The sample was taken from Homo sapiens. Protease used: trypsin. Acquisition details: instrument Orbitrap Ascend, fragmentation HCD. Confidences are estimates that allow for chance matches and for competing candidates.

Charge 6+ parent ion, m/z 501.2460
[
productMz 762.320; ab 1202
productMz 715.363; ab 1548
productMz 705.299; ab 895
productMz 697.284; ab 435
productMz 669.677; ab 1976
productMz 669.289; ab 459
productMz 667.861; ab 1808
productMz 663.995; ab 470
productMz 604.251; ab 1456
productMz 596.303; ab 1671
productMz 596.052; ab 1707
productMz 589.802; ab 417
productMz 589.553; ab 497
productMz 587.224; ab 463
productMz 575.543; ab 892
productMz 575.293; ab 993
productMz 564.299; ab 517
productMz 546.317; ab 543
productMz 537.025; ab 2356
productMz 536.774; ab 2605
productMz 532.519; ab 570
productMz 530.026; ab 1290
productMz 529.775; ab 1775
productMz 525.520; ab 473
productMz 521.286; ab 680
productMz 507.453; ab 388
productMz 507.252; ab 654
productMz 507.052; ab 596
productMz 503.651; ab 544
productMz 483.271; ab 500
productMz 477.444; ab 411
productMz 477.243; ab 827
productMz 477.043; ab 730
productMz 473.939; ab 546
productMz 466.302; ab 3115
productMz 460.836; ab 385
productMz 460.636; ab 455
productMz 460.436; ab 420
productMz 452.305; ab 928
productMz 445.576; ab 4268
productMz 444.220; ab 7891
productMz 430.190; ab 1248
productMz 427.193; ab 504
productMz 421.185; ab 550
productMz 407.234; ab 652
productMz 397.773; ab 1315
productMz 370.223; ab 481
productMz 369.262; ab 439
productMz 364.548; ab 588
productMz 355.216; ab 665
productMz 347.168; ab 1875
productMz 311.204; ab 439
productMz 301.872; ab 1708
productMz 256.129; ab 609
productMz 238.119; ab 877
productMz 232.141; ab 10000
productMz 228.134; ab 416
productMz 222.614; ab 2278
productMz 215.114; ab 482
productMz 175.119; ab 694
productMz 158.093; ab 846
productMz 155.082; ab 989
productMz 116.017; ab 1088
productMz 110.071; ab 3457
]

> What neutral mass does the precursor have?
Multiplying (m/z − 1.00728) by 6 gives a neutral mass of 3001.432 Da.

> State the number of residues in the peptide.
20 amino acid residues.

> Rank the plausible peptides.
(+304.21)-K(+304.21)GHC(+57.02)QDINEC(+57.02)RHPGTC(+57.02)PDGR, probability 99%

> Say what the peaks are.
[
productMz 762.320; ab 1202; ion y7
productMz 715.363; ab 1548; ion b12+++
productMz 705.299; ab 895; ion y6
productMz 697.284; ab 435; ion ?
productMz 669.677; ab 1976; ion b11+++
productMz 669.289; ab 459; ion ?
productMz 667.861; ab 1808; ion b6++
productMz 663.995; ab 470; ion ?
productMz 604.251; ab 1456; ion y5
productMz 596.303; ab 1671; ion ?
productMz 596.052; ab 1707; ion ?
productMz 589.802; ab 417; ion ?
productMz 589.553; ab 497; ion ?
productMz 587.224; ab 463; ion y5-NH3
productMz 575.543; ab 892; ion ?
productMz 575.293; ab 993; ion ?
productMz 564.299; ab 517; ion b9+++
productMz 546.317; ab 543; ion b4++
productMz 537.025; ab 2356; ion ?
productMz 536.774; ab 2605; ion ?
productMz 532.519; ab 570; ion ?
productMz 530.026; ab 1290; ion ?
productMz 529.775; ab 1775; ion ?
productMz 525.520; ab 473; ion ?
productMz 521.286; ab 680; ion b8+++
productMz 507.453; ab 388; ion ?
productMz 507.252; ab 654; ion ?
productMz 507.052; ab 596; ion ?
productMz 503.651; ab 544; ion ?
productMz 483.271; ab 500; ion b7+++
productMz 477.444; ab 411; ion ?
productMz 477.243; ab 827; ion ?
productMz 477.043; ab 730; ion ?
productMz 473.939; ab 546; ion ?
productMz 466.302; ab 3115; ion b3++
productMz 460.836; ab 385; ion ?
productMz 460.636; ab 455; ion ?
productMz 460.436; ab 420; ion ?
productMz 452.305; ab 928; ion ?
productMz 445.576; ab 4268; ion b6+++
productMz 444.220; ab 7891; ion y4
productMz 430.190; ab 1248; ion y8++
productMz 427.193; ab 504; ion y4-NH3
productMz 421.185; ab 550; ion y8-H2O++
productMz 407.234; ab 652; ion b5+++
productMz 397.773; ab 1315; ion b2++
productMz 370.223; ab 481; ion ?
productMz 369.262; ab 439; ion b1++
productMz 364.548; ab 588; ion b4+++
productMz 355.216; ab 665; ion ?
productMz 347.168; ab 1875; ion y3
productMz 311.204; ab 439; ion b3+++
productMz 301.872; ab 1708; ion ?
productMz 256.129; ab 609; ion int PGT
productMz 238.119; ab 877; ion int PGT-H2O
productMz 232.141; ab 10000; ion y2
productMz 228.134; ab 416; ion int IN
productMz 222.614; ab 2278; ion y4++
productMz 215.114; ab 482; ion y2-NH3
productMz 175.119; ab 694; ion y1
productMz 158.093; ab 846; ion y1-NH3
productMz 155.082; ab 989; ion int PG
productMz 116.017; ab 1088; ion ?
productMz 110.071; ab 3457; ion imm. H
]

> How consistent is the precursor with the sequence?
The error is +0.3 ppm relative to the theoretical m/z of 501.2459.

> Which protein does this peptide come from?
Latent-transforming growth factor beta-binding protein 2 (LTBP2, Q14767), residues 965 to 984.

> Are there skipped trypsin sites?
The count is 2, after K1 and R11.